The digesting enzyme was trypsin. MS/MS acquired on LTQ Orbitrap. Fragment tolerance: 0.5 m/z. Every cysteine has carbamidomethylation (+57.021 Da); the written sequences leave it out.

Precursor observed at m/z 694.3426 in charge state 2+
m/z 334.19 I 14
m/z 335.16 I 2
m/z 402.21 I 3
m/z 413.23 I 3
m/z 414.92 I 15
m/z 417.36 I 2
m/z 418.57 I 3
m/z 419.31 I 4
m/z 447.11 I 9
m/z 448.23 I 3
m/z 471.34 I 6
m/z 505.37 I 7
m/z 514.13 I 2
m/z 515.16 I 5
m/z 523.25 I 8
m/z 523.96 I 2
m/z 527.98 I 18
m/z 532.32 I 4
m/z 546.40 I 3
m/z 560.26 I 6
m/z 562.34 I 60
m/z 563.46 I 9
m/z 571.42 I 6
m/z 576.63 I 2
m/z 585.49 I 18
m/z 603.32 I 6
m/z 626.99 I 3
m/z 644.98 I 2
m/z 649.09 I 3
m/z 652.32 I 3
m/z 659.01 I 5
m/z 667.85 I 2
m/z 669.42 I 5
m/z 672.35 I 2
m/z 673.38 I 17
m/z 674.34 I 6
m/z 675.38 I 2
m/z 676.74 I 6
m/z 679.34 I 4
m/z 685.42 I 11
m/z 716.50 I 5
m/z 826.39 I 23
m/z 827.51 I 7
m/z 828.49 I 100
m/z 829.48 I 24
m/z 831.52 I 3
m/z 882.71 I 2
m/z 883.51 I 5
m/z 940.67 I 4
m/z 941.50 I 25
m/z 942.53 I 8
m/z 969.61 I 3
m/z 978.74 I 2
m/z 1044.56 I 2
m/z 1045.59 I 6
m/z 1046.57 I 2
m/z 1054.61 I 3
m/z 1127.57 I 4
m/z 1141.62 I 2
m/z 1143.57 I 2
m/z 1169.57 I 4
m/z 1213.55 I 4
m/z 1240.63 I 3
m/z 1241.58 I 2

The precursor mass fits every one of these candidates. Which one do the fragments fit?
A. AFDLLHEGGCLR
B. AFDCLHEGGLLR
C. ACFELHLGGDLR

Chosen: A (AFDLLHEGGCLR). Totals of matched b and y ions: 20 for A, 9 for B and 3 for C.

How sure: confident, 99%
Fragment annotation:
- 334.19: b3
- 414.92: y7++
- 419.31: a4
- 447.11: b4
- 505.37: y4
- 527.98: y9++
- 532.32: a5
- 560.26: b5
- 562.34: y5
- 563.46: y5 iso1
- 585.49: y10++
- 669.42: a6
- 673.38: y6-H2O
- 679.34: b6-H2O
- 685.42: parent-H2O++
- 826.39: b7
- 827.51: b7 iso1
- 828.49: y7
- 829.48: y7 iso1
- 883.51: b8
- 940.67: b9
- 941.50: y8
- 942.53: y8 iso1
- 1054.61: y9
- 1169.57: y10
- 1213.55: b11